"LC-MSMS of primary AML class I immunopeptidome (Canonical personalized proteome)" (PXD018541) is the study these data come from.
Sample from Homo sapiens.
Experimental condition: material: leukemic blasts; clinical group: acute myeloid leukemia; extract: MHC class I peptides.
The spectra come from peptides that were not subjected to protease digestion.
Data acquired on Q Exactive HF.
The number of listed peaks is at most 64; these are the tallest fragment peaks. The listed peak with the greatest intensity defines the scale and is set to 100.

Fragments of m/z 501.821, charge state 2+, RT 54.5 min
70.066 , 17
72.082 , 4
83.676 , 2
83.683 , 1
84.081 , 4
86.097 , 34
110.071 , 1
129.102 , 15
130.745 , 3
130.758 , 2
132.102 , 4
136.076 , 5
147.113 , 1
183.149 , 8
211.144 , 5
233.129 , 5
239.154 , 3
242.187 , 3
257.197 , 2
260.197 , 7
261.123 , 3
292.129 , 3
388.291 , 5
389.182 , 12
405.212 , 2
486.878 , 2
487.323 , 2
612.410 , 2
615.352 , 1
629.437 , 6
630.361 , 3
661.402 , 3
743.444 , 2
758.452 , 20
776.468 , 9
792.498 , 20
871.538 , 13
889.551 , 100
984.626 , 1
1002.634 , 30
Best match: LPYQIKKI
Estimated confidence: near certain, 99%
Calculated monoisotopic mass: 1001.6274 Da | Explained intensity: 86% | Cleavages seen: 6 of 7 | Protein: E3 ubiquitin-protein ligase UBR4 (UBR4, Q5T4S7) | Position in protein: 3167-3174 | Residues the ladder does not order: Q4-I5
Explained peaks:
m/z 132.102: y(1)
m/z 260.197: y(2)
m/z 388.291: y(3)
m/z 629.437: y(5)
m/z 792.498: y(6)
m/z 889.551: y(7)
m/z 211.144: b(2)
m/z 615.352: b(5)
m/z 743.444: b(6)
m/z 871.538: b(7)
m/z 242.187: y(2)-H2O
m/z 612.410: y(5)-NH3
m/z 183.149: a(2)
m/z 1002.634: parent
m/z 233.129: internal-PY-CO
m/z 257.197: internal-KK
m/z 261.123: internal-PY
m/z 292.129: internal-YQ
m/z 389.182: internal-PYQ
m/z 405.212: internal-YQI
m/z 630.361: internal-PYQIK
m/z 758.452: internal-PYQIKK
m/z 70.066: Imm-P
m/z 84.081: Imm-K-NH3
m/z 86.097: Imm-L/I
m/z 136.076: Imm-Y